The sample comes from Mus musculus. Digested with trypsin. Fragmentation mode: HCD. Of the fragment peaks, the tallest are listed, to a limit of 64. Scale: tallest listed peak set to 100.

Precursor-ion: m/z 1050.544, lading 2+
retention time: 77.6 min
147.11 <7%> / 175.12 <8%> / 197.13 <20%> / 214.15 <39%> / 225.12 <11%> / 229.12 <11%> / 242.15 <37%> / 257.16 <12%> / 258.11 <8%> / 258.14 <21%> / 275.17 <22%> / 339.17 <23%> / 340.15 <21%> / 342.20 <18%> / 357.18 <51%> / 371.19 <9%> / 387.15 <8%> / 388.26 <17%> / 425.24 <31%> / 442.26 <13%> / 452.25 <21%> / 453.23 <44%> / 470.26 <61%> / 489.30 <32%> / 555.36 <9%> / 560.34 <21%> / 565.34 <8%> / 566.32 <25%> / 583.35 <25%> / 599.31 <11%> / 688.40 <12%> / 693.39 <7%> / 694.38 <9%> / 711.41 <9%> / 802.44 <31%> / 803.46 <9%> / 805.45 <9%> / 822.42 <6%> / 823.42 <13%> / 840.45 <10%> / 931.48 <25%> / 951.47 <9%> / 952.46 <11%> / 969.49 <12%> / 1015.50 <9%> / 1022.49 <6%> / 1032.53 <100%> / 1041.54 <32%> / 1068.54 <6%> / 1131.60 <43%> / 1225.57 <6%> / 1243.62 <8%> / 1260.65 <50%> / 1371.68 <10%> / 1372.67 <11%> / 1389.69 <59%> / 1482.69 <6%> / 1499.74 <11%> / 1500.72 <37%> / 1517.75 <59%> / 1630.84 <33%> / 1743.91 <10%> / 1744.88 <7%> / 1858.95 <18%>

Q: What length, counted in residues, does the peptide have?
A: It contains 18 residues.

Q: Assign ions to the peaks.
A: 147.11 -> y1 | 275.17 -> y2 | 388.26 -> y3 | 489.30 -> y4 | 560.34 -> y5 | 688.40 -> y6 | 802.44 -> y7 | 931.48 -> y8 | 1032.53 -> y9 | 1131.60 -> y10 | 1260.65 -> y11 | 1389.69 -> y12 | 1517.75 -> y13 | 1630.84 -> y14 | 1743.91 -> y15 | 1858.95 -> y16 | 242.15 -> b2 | 357.18 -> b3 | 470.26 -> b4 | 583.35 -> b5 | 711.41 -> b6 | 840.45 -> b7 | 969.49 -> b8 | 257.16 -> y2-H2O | 258.14 -> y2-NH3 | 1015.50 -> y9-NH3 | 1243.62 -> y11-NH3 | 1371.68 -> y12-H2O | 1372.67 -> y12-NH3 | 1499.74 -> y13-H2O | 1500.72 -> y13-NH3 | 225.12 -> b2-NH3 | 339.17 -> b3-H2O | 340.15 -> b3-NH3 | 452.25 -> b4-H2O | 453.23 -> b4-NH3 | 565.34 -> b5-H2O | 566.32 -> b5-NH3 | 693.39 -> b6-H2O | 694.38 -> b6-NH3 | 823.42 -> b7-NH3 | 951.47 -> b8-H2O | 952.46 -> b8-NH3 | 214.15 -> a2 | 442.26 -> a4 | 1041.54 -> parent-H2O^2 | 229.12 -> int. ID | 258.11 -> int. QE | 342.20 -> int. IDL | 371.19 -> int. LQE | 387.15 -> int. QEE

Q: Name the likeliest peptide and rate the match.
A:
1. QIDLLQEEVTENQATIQK, probability 99%

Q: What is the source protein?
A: Golgb1 protein (Golgb1, B2RWW2), residues 1101 to 1118.

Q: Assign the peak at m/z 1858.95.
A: The annotation at m/z 1858.95 is y16, which stands for the last 16 residues (DLLQEEVTENQATIQK), charge 1+.

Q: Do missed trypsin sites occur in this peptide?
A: Missed cleavages: none.